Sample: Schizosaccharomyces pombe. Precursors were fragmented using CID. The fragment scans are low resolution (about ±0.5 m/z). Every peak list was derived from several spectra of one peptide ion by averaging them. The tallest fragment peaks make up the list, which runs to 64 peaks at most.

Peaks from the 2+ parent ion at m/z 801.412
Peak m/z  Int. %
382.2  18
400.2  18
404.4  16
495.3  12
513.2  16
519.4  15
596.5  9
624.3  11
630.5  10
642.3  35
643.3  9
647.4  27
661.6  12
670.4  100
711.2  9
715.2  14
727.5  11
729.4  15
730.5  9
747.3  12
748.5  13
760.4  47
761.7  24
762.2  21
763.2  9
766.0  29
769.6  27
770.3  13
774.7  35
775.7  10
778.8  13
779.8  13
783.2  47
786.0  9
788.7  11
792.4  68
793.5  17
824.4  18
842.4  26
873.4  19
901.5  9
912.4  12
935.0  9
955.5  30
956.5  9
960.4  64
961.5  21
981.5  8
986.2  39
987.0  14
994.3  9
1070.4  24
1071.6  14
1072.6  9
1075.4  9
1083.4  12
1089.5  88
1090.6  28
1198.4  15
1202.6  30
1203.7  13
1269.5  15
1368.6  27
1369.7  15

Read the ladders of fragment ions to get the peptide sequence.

The 2+ precursor ion, m/z 801.412, has neutral mass 1600.809 Da.

We read the y series from the C-terminus, starting from water plus a proton (19.018):
y(n) 404.4: +385.4 = a gap that this step does not resolve
y(n) 519.4: +115.0 = D
y(n) 647.4: +128.0 = K/Q
y(n) 760.4: +113.0 = L/I
y(n) 873.4: +113.0 = L/I
y(n) 960.4: +87.0 = S
y(n) 1089.5: +129.1 = E
y(n) 1202.6: +113.1 = L/I
Spacing between the final y ion and MH+: 399.2 = a gap that this step does not resolve

b ions read from the N-terminal end; the starting point is a proton (1.007):
b(n) 400.2: +399.2 = a gap that this step does not resolve
b(n) 513.2: +113.0 = L/I
b(n) 642.3: +129.1 = E
b(n) 729.4: +87.1 = S
b(n) 842.4: +113.0 = L/I
b(n) 955.5: +113.1 = L/I
b(n) 1083.4: +127.9 = K/Q
b(n) 1198.4: +115.0 = D
b(n) 1269.5: +71.1 = A
b(n) 1368.6: +99.1 = V
What is left from the last b ion to MH+ less water: 215.2 = tentatively K/Q + S, or N + T, order unknown

These singly charged ions give only part of the sequence: [399.2]LESLL(K/Q)DAV[215.2]. Read L as L or I.

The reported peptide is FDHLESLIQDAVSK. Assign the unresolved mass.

FDH accounts for the 399.2 gap (calc. 399.154).
SK accounts for the 215.2 gap (calc. 215.127).
Peptide mass: 1600.810 Da (calculated).

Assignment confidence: 99%
Peak assignments: y4 404.4 | y5 519.4 | y6 647.4 | y7 760.4 | y8 873.4 | y9 960.4 | y10 1089.5 | y11 1202.6 | y12 2+ 670.4 | b3 400.2 | b4 513.2 | b5 642.3 | b6 729.4 | b7 842.4 | b8 955.5 | b9 1083.4 | b10 1198.4 | b11 1269.5 | b12 1368.6 | b3-H2O 382.2 | b4-H2O 495.3 | b5-H2O 624.3 | b6-H2O 711.2 | b7-H2O 824.4 | p-H2O 2+ 792.4 | b5 isotope 643.3 | b6 isotope 730.5 | b8 isotope 956.5 | y9 isotope 961.5 | y10 isotope 1090.6 | y11 isotope 1203.7 | b12 isotope 1369.7